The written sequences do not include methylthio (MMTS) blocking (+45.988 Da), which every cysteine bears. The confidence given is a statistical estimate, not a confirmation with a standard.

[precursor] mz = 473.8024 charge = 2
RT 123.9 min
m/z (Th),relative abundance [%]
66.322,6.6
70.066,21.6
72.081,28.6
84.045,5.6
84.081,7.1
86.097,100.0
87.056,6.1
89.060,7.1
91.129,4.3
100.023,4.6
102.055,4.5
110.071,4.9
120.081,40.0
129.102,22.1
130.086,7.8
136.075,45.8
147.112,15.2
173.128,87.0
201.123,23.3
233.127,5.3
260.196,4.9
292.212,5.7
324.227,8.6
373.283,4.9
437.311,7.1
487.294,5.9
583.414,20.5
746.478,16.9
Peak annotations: 147.11 -> y1 | 260.20 -> y2 | 373.28 -> y3 | 583.41 -> y5 | 292.21 -> y5(2+) | 746.48 -> y6 | 201.12 -> b2 | 129.10 -> y1-H2O | 130.09 -> y1-NH3 | 173.13 -> a2 | 324.23 -> internal-PLL | 437.31 -> internal-PLLL | 487.29 -> internal-IYPL | 70.07 -> imm. P | 84.08 -> imm. K-NH3 | 86.10 -> imm. L/I | 136.08 -> imm. Y
Possible sequences:
1. SIYPLLLK, high
Elemental formula: C47H79N9O11 | Calculated monoisotopic mass: 945.5899 Da | Error: +0.4 ppm | Backbone bonds with an ion: 5 of 7 | Source protein: Golgi apyrase (YND1, P40009) | Residues: 302-309 | Taxon: Saccharomyces cerevisiae | Order taken from the database: S1-I2, P4-L5

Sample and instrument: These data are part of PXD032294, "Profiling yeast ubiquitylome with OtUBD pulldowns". organism=Saccharomyces cerevisiae. Experimental condition: material: whole cell lysate, affinity pulldown eluate; medium: YPD; time: mid-exponential phase. Protease for the digest: trypsin. Acquisition was done on Q Exactive.